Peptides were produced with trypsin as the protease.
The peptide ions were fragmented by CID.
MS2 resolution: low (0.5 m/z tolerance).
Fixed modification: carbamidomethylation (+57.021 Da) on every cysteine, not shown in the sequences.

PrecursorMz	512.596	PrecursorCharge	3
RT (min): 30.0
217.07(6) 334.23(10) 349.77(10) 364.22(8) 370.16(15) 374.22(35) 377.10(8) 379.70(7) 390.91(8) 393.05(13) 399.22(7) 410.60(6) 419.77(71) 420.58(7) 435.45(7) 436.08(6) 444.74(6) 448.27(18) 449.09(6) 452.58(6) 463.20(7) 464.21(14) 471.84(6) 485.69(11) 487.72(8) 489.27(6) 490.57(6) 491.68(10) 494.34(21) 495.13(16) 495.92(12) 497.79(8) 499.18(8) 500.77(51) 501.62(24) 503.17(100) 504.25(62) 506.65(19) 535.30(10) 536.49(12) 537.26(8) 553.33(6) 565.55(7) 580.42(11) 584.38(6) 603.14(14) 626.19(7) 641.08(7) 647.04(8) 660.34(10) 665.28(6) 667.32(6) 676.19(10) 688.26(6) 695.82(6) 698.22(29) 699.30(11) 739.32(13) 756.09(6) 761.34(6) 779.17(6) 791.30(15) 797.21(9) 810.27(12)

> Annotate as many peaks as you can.
377.10 [y3], 464.21 [y4], 535.30 [y5], 698.22 [y6], 349.77 [y6 2+], 797.21 [y7], 399.22 [y7 2+], 626.19 [b6], 739.32 [b7], 370.16 [b7 2+], 419.77 [b8 2+], 580.42 [b11 2+], 506.65 [precursor-H2O 3+], 699.30 [y6 isotope]

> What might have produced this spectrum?
* RPGDAEIVYASTEK, probability 99%